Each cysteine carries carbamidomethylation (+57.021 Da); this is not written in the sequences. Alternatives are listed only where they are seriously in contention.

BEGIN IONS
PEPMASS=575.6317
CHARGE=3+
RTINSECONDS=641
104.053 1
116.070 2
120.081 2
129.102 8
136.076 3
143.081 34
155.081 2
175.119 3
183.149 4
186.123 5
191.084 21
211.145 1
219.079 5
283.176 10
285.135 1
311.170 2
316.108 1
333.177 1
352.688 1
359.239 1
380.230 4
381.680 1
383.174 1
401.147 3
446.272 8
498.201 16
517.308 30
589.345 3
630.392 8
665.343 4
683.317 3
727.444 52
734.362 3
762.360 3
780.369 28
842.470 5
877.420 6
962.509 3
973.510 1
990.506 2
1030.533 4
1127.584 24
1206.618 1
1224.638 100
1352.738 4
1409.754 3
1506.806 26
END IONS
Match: SMPGKPPGMDPLASALR
Conf.: toss-up
Other possibilities: SMPGKPPGMDPIASALR (toss-up)
These differ only by I and L, which have the same mass.
Precursor neutral mass: 1723.873 Da
Interpreted peaks, taking the likeliest candidate:
175.119 → y1
359.239 → y3
446.272 → y4
517.308 → y5
630.392 → y6
727.444 → y7
842.470 → y8
973.510 → y9
1030.533 → y10
1127.584 → y11
1224.638 → y12
1352.738 → y13
1409.754 → y14
1506.806 → y15
219.079 → b2
1206.618 → y12-H2O
734.362 → b8-H2O
191.084 → a2
155.081 → int(PG)
183.149 → int(PL-CO)
186.123 → int(GK)
211.145 → int(PL)
283.176 → int(PGK)
380.230 → int(PGKP)
383.174 → int(PPGM)
401.147 → int(PGMD)
498.201 → int(PPGMD)
104.053 → immonium M

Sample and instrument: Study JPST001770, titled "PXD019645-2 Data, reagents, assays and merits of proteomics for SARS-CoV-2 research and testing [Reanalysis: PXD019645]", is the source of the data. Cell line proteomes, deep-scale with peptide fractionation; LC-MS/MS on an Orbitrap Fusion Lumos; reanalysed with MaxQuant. Protease used: trypsin. Recorded on Orbitrap Fusion Lumos.